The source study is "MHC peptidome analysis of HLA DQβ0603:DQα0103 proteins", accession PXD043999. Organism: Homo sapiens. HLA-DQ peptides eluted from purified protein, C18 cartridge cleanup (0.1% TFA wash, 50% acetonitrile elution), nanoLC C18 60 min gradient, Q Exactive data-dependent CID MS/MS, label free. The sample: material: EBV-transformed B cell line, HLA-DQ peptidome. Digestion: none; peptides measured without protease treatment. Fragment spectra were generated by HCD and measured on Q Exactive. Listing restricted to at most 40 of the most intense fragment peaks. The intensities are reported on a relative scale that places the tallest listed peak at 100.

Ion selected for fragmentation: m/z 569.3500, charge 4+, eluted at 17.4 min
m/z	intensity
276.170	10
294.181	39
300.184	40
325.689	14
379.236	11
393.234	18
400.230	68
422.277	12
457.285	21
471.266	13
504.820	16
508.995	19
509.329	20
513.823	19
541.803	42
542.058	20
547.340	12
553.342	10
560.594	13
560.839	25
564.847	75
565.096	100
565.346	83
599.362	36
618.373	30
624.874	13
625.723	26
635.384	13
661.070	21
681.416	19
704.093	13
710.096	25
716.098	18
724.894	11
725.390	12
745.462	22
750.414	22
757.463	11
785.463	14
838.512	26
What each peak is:
y2-H2O: 276.170
y2: 294.181
b5 2+: 300.184
b7 2+: 393.234
b3: 400.230
y3: 422.277
b8 2+: 457.285
b4: 471.266
b9-H2O 2+: 504.820
b13 3+: 508.995
b13 3+ isotope: 509.329
b9 2+: 513.823
b14 3+: 547.340
parent-H2O 4+: 564.847
parent-NH3 4+: 565.096
parent-NH3 4+ isotope: 565.346
b5: 599.362
b16 3+: 618.373
y10 2+: 624.874
y16 3+: 625.723
y5: 635.384
b17 3+: 661.070
y11 2+: 681.416
b18 3+: 710.096
y12 2+: 745.462
y6: 750.414
a7: 757.463
b7: 785.463
y14 2+: 838.512
First choice: RKDAKSVKIKKNKDNVKFK
Confidence: high, 99%
Modifications: none
Molecular formula: C101H180N32O27
Monoisotopic mass: 2273.3696 Da
Precursor error: +0.6 ppm
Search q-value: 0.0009
Protein: Large ribosomal subunit protein eL38 (RPL38, P63173)
Position in protein: 17-35